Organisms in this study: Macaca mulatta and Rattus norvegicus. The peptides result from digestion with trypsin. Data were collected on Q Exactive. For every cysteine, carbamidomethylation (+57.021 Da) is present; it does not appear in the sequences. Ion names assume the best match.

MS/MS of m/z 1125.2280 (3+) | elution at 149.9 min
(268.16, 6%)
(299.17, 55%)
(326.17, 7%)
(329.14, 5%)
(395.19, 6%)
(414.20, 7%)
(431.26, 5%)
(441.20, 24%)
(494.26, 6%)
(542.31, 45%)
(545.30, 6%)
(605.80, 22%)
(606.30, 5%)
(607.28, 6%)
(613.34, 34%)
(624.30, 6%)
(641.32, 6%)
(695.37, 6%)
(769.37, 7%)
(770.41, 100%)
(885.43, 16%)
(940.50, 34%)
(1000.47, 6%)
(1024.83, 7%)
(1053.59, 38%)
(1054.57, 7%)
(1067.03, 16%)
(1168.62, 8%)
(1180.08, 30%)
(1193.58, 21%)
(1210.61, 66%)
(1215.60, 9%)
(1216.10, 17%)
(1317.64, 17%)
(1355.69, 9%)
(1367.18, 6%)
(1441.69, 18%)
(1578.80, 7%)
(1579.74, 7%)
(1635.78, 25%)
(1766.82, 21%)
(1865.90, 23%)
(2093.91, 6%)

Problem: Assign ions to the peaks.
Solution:
y5: 542.31
y6: 613.34
y9: 940.50
y10: 1053.59
y11: 1168.62
y14: 1441.69
y15: 1578.80
y16: 1635.78
y17: 1766.82
y18: 1865.90
y21^2+: 1067.03
y23^2+: 1180.08
y24^2+: 1215.60
y26^2+: 1317.64
y27^2+: 1367.18
b3: 299.17
b6: 641.32
y7-NH3: 695.37
b6-NH3: 624.30
int(PAV): 268.16
int(DLP): 326.17
int(NDV): 329.14
int(ALND): 414.20
int(PEPAV): 494.26
y24^2+ M+1: 1216.10

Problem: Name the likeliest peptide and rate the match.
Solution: VQALNDVGFAPEPAVVMGHSGEDLPMVAPGNVR
Reliability: secure, 99%

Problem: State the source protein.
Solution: Neuronal cell adhesion molecule (NRCAM, F6V7H4, Macaca mulatta), residues 821 to 853.

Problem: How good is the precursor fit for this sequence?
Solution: Theoretical m/z = 1125.2271, thus error = +0.8 ppm.

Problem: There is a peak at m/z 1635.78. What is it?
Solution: The ion observed at m/z 1635.78 is y16. It represents the last 16 residues (GHSGEDLPMVAPGNVR), charge 1+.

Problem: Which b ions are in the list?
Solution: b3 and b6.